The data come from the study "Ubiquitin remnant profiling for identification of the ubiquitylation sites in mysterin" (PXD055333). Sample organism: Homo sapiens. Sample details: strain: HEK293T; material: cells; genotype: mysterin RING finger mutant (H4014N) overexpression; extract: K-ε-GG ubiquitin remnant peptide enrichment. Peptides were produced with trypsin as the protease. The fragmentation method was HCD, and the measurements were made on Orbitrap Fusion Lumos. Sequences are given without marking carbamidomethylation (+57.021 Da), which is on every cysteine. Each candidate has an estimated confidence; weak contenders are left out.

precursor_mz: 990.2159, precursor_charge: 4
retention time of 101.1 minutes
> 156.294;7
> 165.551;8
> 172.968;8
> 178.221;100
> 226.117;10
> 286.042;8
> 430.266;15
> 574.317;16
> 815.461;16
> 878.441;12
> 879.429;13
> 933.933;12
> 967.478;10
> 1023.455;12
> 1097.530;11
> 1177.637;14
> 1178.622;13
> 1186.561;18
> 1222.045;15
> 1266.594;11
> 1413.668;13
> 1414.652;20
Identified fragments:
mz,ion
430.266,y4
574.317,y6
878.441,b7-NH3
967.478,y9
1097.530,b9-H2O
1186.561,b10
1413.668,y13
Assignment: QIFETIYYGALEASCDLAK[GG]EQGPYETYEGSPVSK, 0.60; else another sequence or form, 0.40
Observed mass: 3956.834 Da